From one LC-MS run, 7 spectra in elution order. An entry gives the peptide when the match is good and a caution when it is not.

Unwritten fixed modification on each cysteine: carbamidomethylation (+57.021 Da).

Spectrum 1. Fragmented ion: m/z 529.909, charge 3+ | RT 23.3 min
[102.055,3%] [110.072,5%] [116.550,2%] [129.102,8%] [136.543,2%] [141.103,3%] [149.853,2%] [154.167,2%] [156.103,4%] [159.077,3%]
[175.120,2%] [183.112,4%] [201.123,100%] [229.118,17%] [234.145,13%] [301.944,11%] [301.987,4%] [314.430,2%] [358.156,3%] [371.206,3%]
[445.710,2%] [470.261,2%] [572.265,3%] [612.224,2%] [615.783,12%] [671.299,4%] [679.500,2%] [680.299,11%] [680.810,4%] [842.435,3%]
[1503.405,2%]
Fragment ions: a2 = 201.123, b2 = 229.118, y2 = 234.145, y11^2 = 615.783, y12^2 = 680.299, y1-18 = 129.102, imm H = 110.072, y12-18^2 = 671.299, imm E = 102.055, y10^2 = 572.265, y3 = 371.206, y7 = 842.435, b3 = 358.156, internal SA = 159.077
Top candidate: DIESADDDKEVHSK (confidence 0.90)
Explained intensity: 78% | Neutral mass: 1586.705 Da

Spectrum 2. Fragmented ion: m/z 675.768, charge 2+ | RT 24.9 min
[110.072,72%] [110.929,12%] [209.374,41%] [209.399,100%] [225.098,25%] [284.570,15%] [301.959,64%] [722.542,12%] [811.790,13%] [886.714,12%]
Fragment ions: imm H = 110.072, b2 = 225.098
Top candidate: HSMSMEEENEK (confidence 0.60)
Neutral mass: 1349.521 Da

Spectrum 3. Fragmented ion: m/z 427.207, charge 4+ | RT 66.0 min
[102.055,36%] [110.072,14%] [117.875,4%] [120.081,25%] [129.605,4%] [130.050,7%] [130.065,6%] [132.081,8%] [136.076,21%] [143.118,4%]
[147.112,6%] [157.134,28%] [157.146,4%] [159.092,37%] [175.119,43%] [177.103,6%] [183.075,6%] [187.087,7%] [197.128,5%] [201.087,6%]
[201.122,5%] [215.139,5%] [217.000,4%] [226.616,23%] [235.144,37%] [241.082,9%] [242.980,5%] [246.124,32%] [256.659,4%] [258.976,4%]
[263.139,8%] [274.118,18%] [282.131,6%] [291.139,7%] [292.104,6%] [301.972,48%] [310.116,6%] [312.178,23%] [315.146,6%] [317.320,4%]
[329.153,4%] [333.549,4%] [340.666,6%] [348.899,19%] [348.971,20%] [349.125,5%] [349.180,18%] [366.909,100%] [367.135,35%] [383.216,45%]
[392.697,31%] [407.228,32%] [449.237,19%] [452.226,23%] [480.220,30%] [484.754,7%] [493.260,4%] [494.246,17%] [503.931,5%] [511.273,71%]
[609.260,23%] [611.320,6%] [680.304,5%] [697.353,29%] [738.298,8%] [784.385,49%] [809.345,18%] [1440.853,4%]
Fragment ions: y4 = 511.273, y6 = 784.385, y3 = 383.216, y1 = 175.119, imm W = 159.092, imm E = 102.055, b4 = 367.135, internal SW-28 = 246.124, y6^2 = 392.697, b5 = 480.220, y5 = 697.353, b6 = 609.260, a5 = 452.226, y2 = 312.178, y7^2 = 449.237, y5^2 = 349.180, b8 = 809.345, internal SW = 274.118, y4-17 = 494.246, imm H = 110.072, b7 = 738.298, y8^2 = 484.754, b3-18 = 292.104, y5-17^2 = 340.666, b3 = 310.116, internal EA-18 = 183.075, internal WQ = 315.146, internal EA = 201.087, b4-18 = 349.125, internal LS = 201.122, y4-18 = 493.260
Top candidate: GDHGIEEALSWQAHR (confidence 0.99)
Explained intensity: 58% | Neutral mass: 1704.799 Da

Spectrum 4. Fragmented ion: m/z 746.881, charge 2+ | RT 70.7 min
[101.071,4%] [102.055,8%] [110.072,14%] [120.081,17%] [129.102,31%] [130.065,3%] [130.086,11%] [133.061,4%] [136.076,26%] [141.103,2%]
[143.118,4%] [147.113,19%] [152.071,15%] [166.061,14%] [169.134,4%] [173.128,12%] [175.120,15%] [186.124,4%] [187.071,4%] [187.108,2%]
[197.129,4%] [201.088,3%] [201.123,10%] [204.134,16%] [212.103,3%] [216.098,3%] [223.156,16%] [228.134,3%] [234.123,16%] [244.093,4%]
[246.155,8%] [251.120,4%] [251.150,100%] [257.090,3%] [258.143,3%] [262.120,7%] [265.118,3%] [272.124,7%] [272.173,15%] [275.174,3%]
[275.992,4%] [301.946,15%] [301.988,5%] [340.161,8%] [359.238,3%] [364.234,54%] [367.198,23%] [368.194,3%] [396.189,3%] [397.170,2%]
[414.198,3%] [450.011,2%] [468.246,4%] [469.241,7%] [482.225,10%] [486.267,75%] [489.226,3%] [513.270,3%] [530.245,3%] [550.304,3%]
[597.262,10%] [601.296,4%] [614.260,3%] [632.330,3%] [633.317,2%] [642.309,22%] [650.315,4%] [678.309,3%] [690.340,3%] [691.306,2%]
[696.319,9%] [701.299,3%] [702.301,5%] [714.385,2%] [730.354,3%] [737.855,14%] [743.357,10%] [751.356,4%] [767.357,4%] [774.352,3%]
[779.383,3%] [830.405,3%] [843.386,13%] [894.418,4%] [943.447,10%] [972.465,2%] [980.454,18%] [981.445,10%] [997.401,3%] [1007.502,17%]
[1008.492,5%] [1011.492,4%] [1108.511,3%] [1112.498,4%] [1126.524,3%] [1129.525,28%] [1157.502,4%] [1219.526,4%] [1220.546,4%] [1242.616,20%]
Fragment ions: b2 = 251.150, y4 = 486.267, b3 = 364.234, y1-18 = 129.102, y9 = 1129.525, y10 = 1242.616, y1 = 147.113, b8 = 1007.502, a2 = 223.156, imm H = 110.072, y1-17 = 130.086, y8 = 943.447, internal PNQ = 340.161, y4-17 = 469.241, imm Q = 101.071, y5 = 601.296, y9-17 = 1112.498, y2-17 = 258.143, y11^2 = 690.340, b6 = 779.383, internal PN = 212.103, y2 = 275.174, y6 = 714.385
Top candidate: LHIWNDLDPNQK (confidence 0.99)
Explained intensity: 46% | Neutral mass: 1491.747 Da
Apparently also in the isolation window: EGLNVHFVDDYGK [z=2] - b2 = 187.071, y2 = 204.134, y3 = 367.198, b4 = 414.198, y4 = 482.225, b5 = 513.270, y6 = 696.319, y7 = 843.386, y8 = 980.454, b9 = 1011.492, b10 = 1126.524

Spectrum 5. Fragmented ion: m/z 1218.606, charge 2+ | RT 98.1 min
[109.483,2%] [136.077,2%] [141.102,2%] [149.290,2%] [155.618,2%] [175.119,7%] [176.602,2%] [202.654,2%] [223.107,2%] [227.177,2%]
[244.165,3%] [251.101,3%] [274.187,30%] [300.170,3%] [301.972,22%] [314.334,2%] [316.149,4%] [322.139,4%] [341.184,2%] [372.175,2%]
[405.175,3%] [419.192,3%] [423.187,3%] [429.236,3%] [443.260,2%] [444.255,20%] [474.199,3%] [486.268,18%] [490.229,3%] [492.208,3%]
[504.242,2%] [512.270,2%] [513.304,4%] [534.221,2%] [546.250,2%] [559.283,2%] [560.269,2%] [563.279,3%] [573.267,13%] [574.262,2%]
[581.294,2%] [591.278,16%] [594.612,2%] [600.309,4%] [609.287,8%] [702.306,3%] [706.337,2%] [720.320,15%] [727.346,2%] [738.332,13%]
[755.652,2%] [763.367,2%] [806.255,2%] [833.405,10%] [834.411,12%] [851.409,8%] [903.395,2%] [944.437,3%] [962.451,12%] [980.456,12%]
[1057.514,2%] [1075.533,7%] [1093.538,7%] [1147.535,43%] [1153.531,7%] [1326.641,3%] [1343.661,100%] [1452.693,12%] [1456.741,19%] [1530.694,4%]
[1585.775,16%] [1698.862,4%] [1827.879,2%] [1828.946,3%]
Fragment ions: y12 = 1343.661, y10 = 1147.535, y2 = 274.187, y13 = 1456.741, y4 = 486.268, b6-18 = 591.278, y14 = 1585.775, b7-18 = 720.320, b7 = 738.332, b9-18 = 962.451, b9 = 980.456, y7 = 834.411, b8-18 = 833.405, b8 = 851.409, b6 = 609.287, b10-18 = 1075.533, b10 = 1093.538, y1 = 175.119, internal SVE = 316.149, y5 = 600.309, b3 = 322.139, y15 = 1698.862, b2 = 251.101, b4-18 = 405.175, y12-17 = 1326.641, b4 = 423.187, b5-18 = 492.208, internal SVEI = 429.236, internal EIE = 372.175, a6 = 581.294, a2 = 223.107, imm Y = 136.077, y6 = 763.367
Top candidate: SYATSVEIELPVPTDAYNPDVR (confidence 0.99)
Explained intensity: 71% | Neutral mass: 2435.197 Da

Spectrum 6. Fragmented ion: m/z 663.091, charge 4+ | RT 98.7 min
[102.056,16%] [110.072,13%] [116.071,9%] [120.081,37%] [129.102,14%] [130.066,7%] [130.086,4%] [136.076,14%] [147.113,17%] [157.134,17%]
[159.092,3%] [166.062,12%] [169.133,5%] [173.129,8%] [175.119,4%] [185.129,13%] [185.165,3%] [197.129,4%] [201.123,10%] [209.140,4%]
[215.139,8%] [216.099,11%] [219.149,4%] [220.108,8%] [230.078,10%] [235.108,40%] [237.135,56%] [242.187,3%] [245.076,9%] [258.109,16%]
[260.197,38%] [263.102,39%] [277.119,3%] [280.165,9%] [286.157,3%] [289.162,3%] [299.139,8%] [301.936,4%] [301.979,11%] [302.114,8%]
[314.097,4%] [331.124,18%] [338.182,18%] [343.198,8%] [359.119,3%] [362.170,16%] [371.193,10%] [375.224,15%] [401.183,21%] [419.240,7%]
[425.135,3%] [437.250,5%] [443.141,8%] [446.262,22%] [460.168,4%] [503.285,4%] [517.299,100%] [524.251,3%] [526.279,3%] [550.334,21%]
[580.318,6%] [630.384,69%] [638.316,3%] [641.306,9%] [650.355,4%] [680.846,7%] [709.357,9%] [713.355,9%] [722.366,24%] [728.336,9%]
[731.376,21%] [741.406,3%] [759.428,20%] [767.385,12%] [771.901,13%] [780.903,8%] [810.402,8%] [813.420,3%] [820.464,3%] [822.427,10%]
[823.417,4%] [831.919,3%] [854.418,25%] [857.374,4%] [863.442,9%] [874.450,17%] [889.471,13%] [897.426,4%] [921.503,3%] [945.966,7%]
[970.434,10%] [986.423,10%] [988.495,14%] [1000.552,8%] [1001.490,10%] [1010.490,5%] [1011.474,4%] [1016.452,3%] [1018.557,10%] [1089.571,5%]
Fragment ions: y5 = 517.299, y6 = 630.384, b2 = 237.135, y2 = 260.197, b13-18^2 = 722.366, y4 = 446.262, b5 = 550.334, b13^2 = 731.376, y7 = 759.428, internal TND = 331.124, b3 = 338.182, internal IA-28 = 157.134, y1 = 147.113, y8 = 874.450, internal AAD = 258.109, imm E = 102.056, y3 = 375.224, y1-18 = 129.102, y9 = 988.495, imm H = 110.072, internal IA = 185.129, b14-18^2 = 771.901, internal TN = 216.099, b15-18^2 = 822.427, b18-18^2 = 1001.490, internal TV = 201.123, internal ND = 230.078, internal IAAD = 371.193, internal DE = 245.076, internal TV-28 = 173.129, b14^2 = 780.903, b17^2 = 945.966, b12^2 = 680.846, b4-18 = 419.240, b18^2 = 1010.490, b4 = 437.250, internal TNDE = 460.168, a2 = 209.140, y1-17 = 130.086, internal NDE = 359.119, y2-18 = 242.187, y7-18 = 741.406
Top candidate: VHTVLISTQHDETVTNDEIAADLK (confidence 0.99)
Explained intensity: 58% | Neutral mass: 2648.335 Da

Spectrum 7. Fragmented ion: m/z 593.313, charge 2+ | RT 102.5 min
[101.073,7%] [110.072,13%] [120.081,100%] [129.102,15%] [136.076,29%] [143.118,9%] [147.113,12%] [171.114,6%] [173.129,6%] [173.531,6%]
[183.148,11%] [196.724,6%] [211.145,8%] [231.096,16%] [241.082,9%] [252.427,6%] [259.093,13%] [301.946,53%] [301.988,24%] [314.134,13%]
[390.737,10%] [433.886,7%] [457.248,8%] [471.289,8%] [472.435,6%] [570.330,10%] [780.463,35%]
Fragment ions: imm F = 120.081, y6 = 780.463, imm Y = 136.076, a2 = 231.096, y1-18 = 129.102, b2 = 259.093, y1 = 147.113, internal PL-28 = 183.148, y4 = 570.330, y6^2 = 390.737, b2-18 = 241.082, internal PL = 211.145, y3 = 457.248
Top candidate: EEFPLLFYK (confidence 0.99)
Explained intensity: 62% | Neutral mass: 1184.611 Da

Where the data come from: The sample was taken from Arabidopsis thaliana. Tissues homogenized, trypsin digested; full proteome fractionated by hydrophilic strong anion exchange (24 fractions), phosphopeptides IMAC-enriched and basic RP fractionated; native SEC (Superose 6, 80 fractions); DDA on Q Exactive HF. Recorded for this sample: strain: Columbia-0; genotype: wild type. Digestion was done with trypsin. Fragmentation was carried out by HCD, with Q Exactive HF as the instrument.